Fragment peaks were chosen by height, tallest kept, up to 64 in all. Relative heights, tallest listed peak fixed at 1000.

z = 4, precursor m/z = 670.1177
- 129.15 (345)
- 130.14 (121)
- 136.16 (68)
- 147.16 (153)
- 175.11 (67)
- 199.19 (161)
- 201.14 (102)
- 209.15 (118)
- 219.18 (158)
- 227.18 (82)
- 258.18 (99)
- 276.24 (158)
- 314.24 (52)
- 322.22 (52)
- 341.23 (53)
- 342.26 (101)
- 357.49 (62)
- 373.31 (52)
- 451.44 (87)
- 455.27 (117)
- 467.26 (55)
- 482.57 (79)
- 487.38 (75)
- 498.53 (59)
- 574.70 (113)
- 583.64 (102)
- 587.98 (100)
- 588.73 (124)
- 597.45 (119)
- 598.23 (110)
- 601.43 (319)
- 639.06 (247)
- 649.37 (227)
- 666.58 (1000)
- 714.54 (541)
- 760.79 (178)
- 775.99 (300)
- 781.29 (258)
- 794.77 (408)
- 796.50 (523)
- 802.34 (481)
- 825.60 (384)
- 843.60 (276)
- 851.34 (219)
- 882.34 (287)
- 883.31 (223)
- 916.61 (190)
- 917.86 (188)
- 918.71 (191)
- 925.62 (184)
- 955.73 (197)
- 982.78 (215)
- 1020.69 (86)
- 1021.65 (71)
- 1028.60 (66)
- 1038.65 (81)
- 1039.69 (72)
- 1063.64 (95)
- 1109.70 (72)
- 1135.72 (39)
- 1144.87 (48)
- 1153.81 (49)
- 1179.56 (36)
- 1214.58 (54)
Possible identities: {"ILNVREASHKQIMENAEINNIIK": "almost certain"}
PTMs: none
Formula: C115H197N35O36S
Calculated mass: 2676.4381 Da
Precursor error: +1.3 ppm
Intensity explained: 42%
Bonds covered: 14 of 22
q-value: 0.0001
Observed mass: 2676.442 Da
Fragment matches:
y1-H2O: 129.15
y1: 147.16
a2: 199.19
b2-H2O: 209.15
b2: 227.18
b3: 341.23
y3: 373.31
y4: 487.38
b15(3+): 588.73
y5: 601.43
b11(2+): 639.06
y6: 714.54
b13(2+): 760.79
b7: 796.50
b14(2+): 825.60
y7: 843.60
b15(2+): 882.34
b16(2+): 917.86
b17(2+): 982.78
b9: 1020.69
b9 iso1: 1021.65
y9: 1028.60

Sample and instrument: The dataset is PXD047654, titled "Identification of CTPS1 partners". The sample comes from Homo sapiens. Experimental condition: strain: HEK293T; material: cells; extract: GFP-Trap immunoprecipitate, on-bead tryptic digest. Protease: trypsin. Peptides were fragmented with HCD and the spectra were recorded on Orbitrap Fusion. Low-resolution MS/MS; allow 0.5 m/z on fragment masses.